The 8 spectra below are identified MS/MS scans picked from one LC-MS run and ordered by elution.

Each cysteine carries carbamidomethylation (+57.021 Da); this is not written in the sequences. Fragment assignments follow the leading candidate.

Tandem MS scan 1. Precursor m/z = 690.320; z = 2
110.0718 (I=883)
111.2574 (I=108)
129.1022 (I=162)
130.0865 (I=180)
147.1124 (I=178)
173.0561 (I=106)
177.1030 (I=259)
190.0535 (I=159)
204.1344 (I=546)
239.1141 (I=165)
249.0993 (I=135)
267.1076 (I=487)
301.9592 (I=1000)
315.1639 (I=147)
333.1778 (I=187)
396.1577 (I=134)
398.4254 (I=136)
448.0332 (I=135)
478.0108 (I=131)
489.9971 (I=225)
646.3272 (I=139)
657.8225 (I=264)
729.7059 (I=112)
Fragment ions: y1 147.1124; y2 204.1344; y3 333.1778; b2 267.1076; b3 396.1577; y1-H2O 129.1022; y1-NH3 130.0865; y3-H2O 315.1639; b2-H2O 249.0993; a2 239.1141; precursor-CH4SO 2+ 657.8225; imm. H 110.0718
Ranking: {"HEEYGAM(+15.99)LVEGK via the M+1 peak": "85%"}
Molecular formula: C59H91N15O21S | Calculated mass: 1377.6235 Da | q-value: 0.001 | Neutral mass: 1378.625 Da (M+1 peak) | Residues whose order the peaks leave open: H1-E2, Y4-V9

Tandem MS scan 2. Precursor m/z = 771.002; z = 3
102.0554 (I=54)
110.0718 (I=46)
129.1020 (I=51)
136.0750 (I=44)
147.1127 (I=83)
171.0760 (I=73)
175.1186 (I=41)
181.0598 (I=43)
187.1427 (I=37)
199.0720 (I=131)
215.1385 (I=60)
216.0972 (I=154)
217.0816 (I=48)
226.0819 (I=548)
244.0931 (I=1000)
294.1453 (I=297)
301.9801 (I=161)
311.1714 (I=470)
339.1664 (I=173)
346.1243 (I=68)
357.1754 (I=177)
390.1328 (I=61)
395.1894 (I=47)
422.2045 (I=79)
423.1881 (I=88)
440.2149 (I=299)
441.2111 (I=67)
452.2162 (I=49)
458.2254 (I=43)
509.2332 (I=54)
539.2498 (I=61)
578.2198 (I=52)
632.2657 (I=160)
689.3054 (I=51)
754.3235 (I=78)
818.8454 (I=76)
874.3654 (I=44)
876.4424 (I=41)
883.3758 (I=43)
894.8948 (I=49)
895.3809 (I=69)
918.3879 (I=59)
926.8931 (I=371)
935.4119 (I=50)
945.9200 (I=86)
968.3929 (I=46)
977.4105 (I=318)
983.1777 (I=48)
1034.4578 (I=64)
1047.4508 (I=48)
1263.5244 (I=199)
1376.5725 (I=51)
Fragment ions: y1 147.1127; y2 294.1453; y4 452.2162; y5 539.2498; y11 2+ 632.2657; y13 2+ 754.3235; y14 2+ 818.8454; y15 2+ 883.3758; y16 2+ 926.8931; y17 2+ 977.4105; b2 244.0931; b3 357.1754; b4 458.2254; b9 1047.4508; b11 1263.5244; y1-H2O 129.1020; y15-H2O 2+ 874.3654; y16-NH3 2+ 918.3879; y17-H2O 2+ 968.3929; b2-H2O 226.0819; b3-H2O 339.1664; b4-H2O 440.2149; a1 102.0554; a2 216.0972; internal IT-CO 187.1427; internal SE-H2O 199.0720; internal IT 215.1385; internal SE 217.0816; internal SEE 346.1243; internal EEM 390.1328; imm. H 110.0718
Ranking: {"ENITSEEMISEENHQSSAM(+15.99)K via the M+1 peak": "99%"}
Molecular formula: C91H148N26O40S2 | Calculated mass: 2308.9788 Da | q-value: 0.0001 | Neutral mass: 2309.984 Da (M+1 peak) | Residues whose order the peaks leave open: E1-N2, M8-I9, S10-E11, E12-Q15, S17-A18

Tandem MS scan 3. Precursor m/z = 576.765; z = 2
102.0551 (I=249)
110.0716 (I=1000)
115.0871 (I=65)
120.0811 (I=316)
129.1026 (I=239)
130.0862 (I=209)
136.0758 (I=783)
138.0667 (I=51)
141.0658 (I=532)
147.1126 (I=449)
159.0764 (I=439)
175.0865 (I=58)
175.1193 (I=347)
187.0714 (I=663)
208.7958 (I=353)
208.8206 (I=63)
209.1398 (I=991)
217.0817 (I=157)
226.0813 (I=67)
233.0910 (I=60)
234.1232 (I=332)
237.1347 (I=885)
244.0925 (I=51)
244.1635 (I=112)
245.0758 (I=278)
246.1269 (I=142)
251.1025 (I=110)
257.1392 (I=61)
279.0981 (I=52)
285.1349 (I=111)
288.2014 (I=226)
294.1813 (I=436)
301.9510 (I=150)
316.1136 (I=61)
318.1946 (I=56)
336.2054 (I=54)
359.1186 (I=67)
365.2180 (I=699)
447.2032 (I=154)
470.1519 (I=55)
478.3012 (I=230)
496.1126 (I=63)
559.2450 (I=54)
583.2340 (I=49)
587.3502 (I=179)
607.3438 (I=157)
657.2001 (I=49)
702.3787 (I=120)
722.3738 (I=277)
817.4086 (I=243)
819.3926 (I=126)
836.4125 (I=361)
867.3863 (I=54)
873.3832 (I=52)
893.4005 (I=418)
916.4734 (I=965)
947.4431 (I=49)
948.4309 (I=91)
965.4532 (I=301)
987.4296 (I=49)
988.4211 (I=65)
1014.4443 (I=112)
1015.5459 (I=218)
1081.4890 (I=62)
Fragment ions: y1 147.1126; y2 294.1813; y3 365.2180; y4 478.3012; y5 607.3438; y6 722.3738; y7 836.4125; y8 965.4532; b2 187.0714; b3 316.1136; y1-H2O 129.1026; y1-NH3 130.0862; y7-NH3 819.3926; y8-H2O 947.4431; y8-NH3 948.4309; b6-NH3 657.2001; a2 159.0764; internal DEN 359.1186; imm. E 102.0551; imm. F 120.0811
Ranking: {"ADENDEIAFK via the M+1 peak": "99%"}
Molecular formula: C49H74N12O20 | Calculated mass: 1150.5142 Da | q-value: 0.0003 | Neutral mass: 1151.515 Da (M+1 peak) | Residues whose order the peaks leave open: A1-D2

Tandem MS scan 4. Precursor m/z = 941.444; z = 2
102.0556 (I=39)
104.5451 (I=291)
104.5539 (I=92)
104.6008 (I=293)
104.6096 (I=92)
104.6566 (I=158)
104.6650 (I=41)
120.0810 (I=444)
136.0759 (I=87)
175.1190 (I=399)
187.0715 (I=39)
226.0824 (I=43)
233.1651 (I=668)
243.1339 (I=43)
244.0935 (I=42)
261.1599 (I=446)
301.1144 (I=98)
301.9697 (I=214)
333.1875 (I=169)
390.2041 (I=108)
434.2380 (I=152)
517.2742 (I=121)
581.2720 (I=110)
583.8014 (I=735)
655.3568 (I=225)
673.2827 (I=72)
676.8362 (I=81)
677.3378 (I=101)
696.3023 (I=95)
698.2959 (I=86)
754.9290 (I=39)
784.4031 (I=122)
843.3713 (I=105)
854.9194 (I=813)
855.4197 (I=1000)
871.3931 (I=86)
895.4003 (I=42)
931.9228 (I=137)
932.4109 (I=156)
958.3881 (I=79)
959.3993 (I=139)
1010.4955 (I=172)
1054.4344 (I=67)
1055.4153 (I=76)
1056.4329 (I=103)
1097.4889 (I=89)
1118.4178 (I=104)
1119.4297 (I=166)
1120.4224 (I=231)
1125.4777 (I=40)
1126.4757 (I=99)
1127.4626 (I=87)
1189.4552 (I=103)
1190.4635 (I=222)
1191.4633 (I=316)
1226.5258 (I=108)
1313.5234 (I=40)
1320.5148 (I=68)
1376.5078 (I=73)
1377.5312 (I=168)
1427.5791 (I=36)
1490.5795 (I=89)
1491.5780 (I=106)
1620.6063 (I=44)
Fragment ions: y1 175.1190; y5 655.3568; y6 784.4031; y8 1010.4955; y9 2+ 583.8014; y11 2+ 676.8362; y14 2+ 854.9194; b8 871.3931; b10 1097.4889; b11 1226.5258; y3-NH3 434.2380; imm. E 102.0556; imm. F 120.0810; imm. Y 136.0759; y11 2+ isotope 677.3378; y14 2+ isotope 855.4197
Ranking: {"GDVQEADRPEEGFYIR via the M+1 peak": "90%"}
Molecular formula: C81H121N23O29 | Calculated mass: 1879.8701 Da | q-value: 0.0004 | Neutral mass: 1880.873 Da (M+1 peak) | Residues whose order the peaks leave open: G1-D2, V3-E5, A6-D7, P9-E10, G12-I15

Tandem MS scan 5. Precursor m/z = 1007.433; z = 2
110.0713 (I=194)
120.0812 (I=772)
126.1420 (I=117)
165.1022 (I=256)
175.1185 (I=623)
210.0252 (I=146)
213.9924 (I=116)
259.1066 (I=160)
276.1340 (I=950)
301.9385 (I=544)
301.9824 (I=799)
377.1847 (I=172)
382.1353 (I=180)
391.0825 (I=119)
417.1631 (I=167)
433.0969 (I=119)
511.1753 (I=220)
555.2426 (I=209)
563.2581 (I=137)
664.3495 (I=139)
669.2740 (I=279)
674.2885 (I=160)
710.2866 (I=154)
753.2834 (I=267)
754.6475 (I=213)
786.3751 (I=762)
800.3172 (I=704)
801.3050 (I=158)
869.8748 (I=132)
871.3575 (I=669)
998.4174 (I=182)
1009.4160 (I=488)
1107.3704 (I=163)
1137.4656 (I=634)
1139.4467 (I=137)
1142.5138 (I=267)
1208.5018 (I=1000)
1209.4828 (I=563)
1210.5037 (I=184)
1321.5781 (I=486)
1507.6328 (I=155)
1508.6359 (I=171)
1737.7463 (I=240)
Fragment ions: y1 175.1185; y4 555.2426; y5 669.2740; y6 800.3172; y7 871.3575; y9 1137.4656; y10 1208.5018; y11 1321.5781; y13 1507.6328; y15 1737.7463; b2 276.1340; b3 377.1847; b10 1142.5138; b2-NH3 259.1066; b6-H2O 674.2885; precursor-NH3 2+ 998.4174; internal TEGE 417.1631; imm. H 110.0713; imm. F 120.0812; y13 isotope 1508.6359
Ranking: {"FQTEGELAEHAMNCGYR via the M+1 peak": "99%"}
Molecular formula: C84H125N25O29S2 | Calculated mass: 2011.8516 Da | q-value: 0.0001 | Neutral mass: 2012.851 Da (M+1 peak) | Residues whose order the peaks leave open: F1-Q2, G5-E6, E9-H10, C14-Y16

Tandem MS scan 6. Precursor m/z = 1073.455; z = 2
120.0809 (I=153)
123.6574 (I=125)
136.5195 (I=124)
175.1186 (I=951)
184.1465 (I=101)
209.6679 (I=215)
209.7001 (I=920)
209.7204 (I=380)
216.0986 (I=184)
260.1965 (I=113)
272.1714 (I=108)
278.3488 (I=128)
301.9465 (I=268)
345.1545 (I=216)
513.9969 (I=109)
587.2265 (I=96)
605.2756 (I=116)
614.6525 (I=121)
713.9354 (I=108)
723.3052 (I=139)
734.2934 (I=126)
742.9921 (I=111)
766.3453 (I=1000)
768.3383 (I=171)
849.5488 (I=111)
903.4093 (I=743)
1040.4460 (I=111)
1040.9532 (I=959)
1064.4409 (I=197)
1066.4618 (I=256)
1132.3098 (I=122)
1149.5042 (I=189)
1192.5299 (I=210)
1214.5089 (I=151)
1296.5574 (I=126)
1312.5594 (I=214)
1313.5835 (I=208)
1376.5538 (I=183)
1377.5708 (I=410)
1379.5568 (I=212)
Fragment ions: y1 175.1186; y7 766.3453; y8 903.4093; y9 1066.4618; y11 1376.5538; b3 216.0986; b6 605.2756; b7 768.3383; y10-CH4SO 1149.5042; b4-H2O 345.1545; precursor-CH4SO 2+ 1040.4460; imm. F 120.0809; precursor-CH4SO 2+ isotope 1040.9532
Ranking: {"GGTFQNYYM(+15.99)YHGGTNFDR via the M+2 peak": "90%"}
Molecular formula: C95H126N26O30S | Calculated mass: 2142.8854 Da | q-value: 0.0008 | Neutral mass: 2144.895 Da (M+2 peak) | Residues whose order the peaks leave open: G1-T3, F4-N6, Y8-M9, G12-D17

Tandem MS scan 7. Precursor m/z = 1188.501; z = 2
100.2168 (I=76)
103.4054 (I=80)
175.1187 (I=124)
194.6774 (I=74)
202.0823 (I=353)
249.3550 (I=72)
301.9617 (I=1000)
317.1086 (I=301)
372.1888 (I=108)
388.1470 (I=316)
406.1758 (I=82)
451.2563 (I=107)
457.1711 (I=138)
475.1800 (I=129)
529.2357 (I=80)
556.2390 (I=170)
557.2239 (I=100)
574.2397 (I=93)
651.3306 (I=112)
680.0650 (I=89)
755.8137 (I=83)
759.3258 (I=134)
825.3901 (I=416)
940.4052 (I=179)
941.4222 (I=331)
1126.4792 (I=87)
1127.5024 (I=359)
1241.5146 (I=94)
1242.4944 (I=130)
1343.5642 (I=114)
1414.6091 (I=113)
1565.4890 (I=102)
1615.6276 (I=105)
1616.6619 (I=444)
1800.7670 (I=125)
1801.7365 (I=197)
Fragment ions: y1 175.1187; y5 651.3306; y7 825.3901; y8 940.4052; y9 1126.4792; y10 1241.5146; y16 1800.7670; b2 202.0823; b3 317.1086; b4 388.1470; b5 475.1800; b6 574.2397; b8 759.3258; y13-H2O 2+ 755.8137; y17-H2O 2+ 941.4222; b5-H2O 457.1711; b6-H2O 556.2390; b6-NH3 557.2239; internal ASVN 372.1888
Ranking: {"NSDASVNASDATDWDSSSNQFR via the M+2 peak": "99%"}
Molecular formula: C95H140N30O42 | Calculated mass: 2372.9741 Da | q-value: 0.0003 | Neutral mass: 2374.987 Da (M+2 peak) | Residues whose order the peaks leave open: N1-S2, N7-A8, S9-T12, S18-F21

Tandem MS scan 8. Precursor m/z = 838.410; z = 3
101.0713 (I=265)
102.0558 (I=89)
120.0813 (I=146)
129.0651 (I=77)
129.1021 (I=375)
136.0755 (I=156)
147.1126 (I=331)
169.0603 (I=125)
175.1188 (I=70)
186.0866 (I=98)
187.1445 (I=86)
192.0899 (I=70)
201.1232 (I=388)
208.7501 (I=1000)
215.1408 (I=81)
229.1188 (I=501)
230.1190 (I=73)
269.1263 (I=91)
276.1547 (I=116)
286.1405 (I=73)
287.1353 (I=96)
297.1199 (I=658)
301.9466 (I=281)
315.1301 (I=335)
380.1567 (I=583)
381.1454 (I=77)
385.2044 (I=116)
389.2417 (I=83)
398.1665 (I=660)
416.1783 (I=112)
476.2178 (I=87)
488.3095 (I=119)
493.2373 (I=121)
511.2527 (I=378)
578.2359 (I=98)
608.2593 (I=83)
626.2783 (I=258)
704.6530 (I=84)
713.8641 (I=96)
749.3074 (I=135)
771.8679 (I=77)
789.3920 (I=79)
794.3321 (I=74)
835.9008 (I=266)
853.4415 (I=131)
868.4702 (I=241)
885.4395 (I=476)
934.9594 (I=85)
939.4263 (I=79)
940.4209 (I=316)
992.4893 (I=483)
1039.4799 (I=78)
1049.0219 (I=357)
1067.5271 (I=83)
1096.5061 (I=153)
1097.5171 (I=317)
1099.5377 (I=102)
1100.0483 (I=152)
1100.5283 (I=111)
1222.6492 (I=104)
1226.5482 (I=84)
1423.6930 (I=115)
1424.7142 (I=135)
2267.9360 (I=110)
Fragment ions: y1 147.1126; y2 276.1547; y3 389.2417; y4 488.3095; y8 868.4702; y11 1222.6492; y13 2+ 713.8641; y15 2+ 835.9008; y16 2+ 885.4395; y17 2+ 934.9594; y18 2+ 992.4893; y19 2+ 1049.0219; y20 2+ 1099.5377; b3 315.1301; b4 416.1783; y1-H2O 129.1021; b2-H2O 169.0603; b3-H2O 297.1199; b4-H2O 398.1665; b5-H2O 511.2527; b6-H2O 626.2783; b12-CH4SO 1226.5482; b18-H2O 2+ 939.4263; a1 102.0558; a3 287.1353; internal GQ 186.0866; internal TL-CO 187.1445; internal LD-CO 201.1232; internal TL 215.1408; internal LD 229.1188; imm. Q 101.0713; y20 2+ isotope 1100.0483
Ranking: {"EGQTLDVVEDGM(+15.99)PEKGPPEVLEK via the M+1 peak": "99%"}
Molecular formula: C107H174N26O41S | Calculated mass: 2511.2051 Da | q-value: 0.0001 | Neutral mass: 2512.208 Da (M+1 peak) | Residues whose order the peaks leave open: E1-Q3, E9-D10, G11-M12, P13-K15, G16-E19

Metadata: The sample was taken from Arabidopsis thaliana. Recorded for this sample: strain: Columbia-0; genotype: wild type. Enzymatic digestion was performed using trypsin. Acquired on Q Exactive HF with HCD.